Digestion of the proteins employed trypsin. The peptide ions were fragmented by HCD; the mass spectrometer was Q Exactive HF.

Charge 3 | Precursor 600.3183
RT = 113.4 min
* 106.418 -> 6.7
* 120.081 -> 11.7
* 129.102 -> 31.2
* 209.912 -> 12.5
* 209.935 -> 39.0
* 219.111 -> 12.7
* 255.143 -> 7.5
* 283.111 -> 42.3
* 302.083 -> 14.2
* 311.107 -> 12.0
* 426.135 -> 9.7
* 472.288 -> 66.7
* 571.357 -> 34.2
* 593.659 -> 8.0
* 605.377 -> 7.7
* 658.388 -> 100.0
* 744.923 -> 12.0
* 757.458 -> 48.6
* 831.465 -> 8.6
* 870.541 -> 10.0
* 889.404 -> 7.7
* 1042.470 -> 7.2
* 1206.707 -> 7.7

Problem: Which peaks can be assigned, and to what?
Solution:
m/z 472.288: y_4
m/z 571.357: y_5
m/z 658.388: y_6
m/z 757.458: y_7
m/z 870.541: y_8
m/z 744.923: y_13 2+
m/z 311.107: b_2
m/z 426.135: b_3
m/z 255.143: y_2-NH3
m/z 283.111: a_2
m/z 120.081: Imm-F

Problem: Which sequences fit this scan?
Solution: {"M[Oxidation]YDFLDKLVSVSLPR": "99%"}

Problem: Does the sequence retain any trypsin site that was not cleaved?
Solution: Yes; the enzyme missed 1, after K7.